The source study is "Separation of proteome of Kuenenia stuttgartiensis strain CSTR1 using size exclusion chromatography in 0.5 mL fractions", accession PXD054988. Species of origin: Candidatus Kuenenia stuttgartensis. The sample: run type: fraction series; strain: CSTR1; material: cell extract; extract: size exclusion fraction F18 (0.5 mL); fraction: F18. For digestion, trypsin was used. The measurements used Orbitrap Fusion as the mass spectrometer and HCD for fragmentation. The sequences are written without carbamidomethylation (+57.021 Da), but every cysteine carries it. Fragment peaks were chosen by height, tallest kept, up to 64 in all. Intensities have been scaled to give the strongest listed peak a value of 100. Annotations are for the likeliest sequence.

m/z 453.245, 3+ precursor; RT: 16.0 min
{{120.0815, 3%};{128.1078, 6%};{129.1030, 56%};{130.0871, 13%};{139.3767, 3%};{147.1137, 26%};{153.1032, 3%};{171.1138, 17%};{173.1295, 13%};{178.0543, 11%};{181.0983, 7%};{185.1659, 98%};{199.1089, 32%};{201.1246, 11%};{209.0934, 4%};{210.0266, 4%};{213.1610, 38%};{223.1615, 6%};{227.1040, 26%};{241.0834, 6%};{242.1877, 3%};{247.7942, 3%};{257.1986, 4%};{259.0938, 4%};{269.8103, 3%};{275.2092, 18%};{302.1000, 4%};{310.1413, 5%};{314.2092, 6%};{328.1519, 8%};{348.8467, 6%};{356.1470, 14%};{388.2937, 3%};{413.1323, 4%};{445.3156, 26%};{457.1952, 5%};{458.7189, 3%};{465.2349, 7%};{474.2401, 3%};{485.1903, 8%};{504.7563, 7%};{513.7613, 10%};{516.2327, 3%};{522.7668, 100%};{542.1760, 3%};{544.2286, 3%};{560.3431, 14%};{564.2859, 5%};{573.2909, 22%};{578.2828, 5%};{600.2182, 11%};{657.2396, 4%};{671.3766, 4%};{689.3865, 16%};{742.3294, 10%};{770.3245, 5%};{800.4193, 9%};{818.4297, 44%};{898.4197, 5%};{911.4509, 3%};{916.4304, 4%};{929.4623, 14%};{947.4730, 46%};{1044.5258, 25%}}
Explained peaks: 147.1137 (y1 +K), 275.2092 (y2 +K), 388.2937 (y3 +L), 445.3156 (y4 +G), 223.1615 (y4++), 560.3431 (y5 +D), 689.3865 (y6 +E), 818.4297 (y7 +E), 947.4730 (y8 +E), 474.2401 (y8++), 1044.5258 (y9 +P), 522.7668 (y9++), 348.8467 (y9+++), 573.2909 (y10++ +T), 213.1610 (b2 +IV), 314.2092 (b3 +T), 129.1030 (y1-H2O), 130.0871 (y1-NH3), 257.1986 (y2-H2O), 671.3766 (y6-H2O), 800.4193 (y7-H2O), 929.4623 (y8-H2O), 465.2349 (y8-H2O++), 513.7613 (y9-H2O++), 564.2859 (y10-H2O++), 185.1659 (a2), 171.1138 (int. GL), 173.1295 (int. VT-CO), 181.0983 (int. TP-H2O), 199.1089 (int. TP), 201.1246 (int. VT), 209.0934 (int. PE-H2O), 227.1040 (int. PE), 241.0834 (int. EE-H2O), 242.1877 (int. LK), 259.0938 (int. EE), 302.1000 (int. EDG), 310.1413 (int. TPE-H2O), 328.1519 (int. TPE), 356.1470 (int. PEE), 457.1952 (int. TPEE), 485.1903 (int. PEEE), 600.2182 (int. PEEED), 657.2396 (int. PEEEDG)
Ranked matches:
  IVTPEEEDGLKK	very strong, 99%
Molecular formula: C59H100N14O22
Backbone bonds with an ion: 10 of 11
Protein's organism: Kuenenia stuttgartiensis